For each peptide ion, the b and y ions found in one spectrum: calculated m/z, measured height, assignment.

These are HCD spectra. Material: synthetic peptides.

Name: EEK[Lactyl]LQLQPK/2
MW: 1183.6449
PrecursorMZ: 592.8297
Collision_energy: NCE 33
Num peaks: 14
147.1128 20 y1
244.1656 100 y2
259.0925 6 b2
372.2242 23 y3
459.2086 22 b3
463.7871 7 y7++
485.3082 30 y4
572.2926 2 b4
613.3668 52 y5
700.3512 2 b5
726.4509 67 y6
813.4352 2 b6
926.5670 23 y7
1038.5466 2 b8

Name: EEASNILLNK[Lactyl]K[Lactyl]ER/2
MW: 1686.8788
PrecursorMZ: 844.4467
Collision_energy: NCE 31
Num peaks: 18
175.1190 46 y1
259.0925 21 b2
304.1616 9 y2
417.1616 7 b4
466.2640 4 y6++
504.2776 18 y3
531.2045 1 b5
644.2886 17 b6
704.3937 12 y4
757.3727 11 b7
757.3909 11 b12++
818.4366 52 y5
931.5207 70 y6
1044.6047 100 y7
1157.6888 15 y8
1184.6157 1 b10
1271.7318 8 y9
1429.8009 2 y11

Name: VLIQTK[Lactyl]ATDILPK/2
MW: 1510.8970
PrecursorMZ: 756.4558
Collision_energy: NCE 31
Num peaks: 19
147.1128 30 y1
213.1598 100 b2
244.1656 88 y2
326.2438 16 b3
357.2496 28 y3
454.3024 5 b4
470.3337 14 y4
479.2844 1 y8++
555.3501 1 b5
650.3796 2 y11++
686.4083 14 y6
757.4454 33 y7
957.5615 29 y8
1042.5779 2 b9
1058.6093 39 y9
1155.6620 2 b10
1186.6677 25 y10
1299.7518 10 y11
1365.7988 2 b12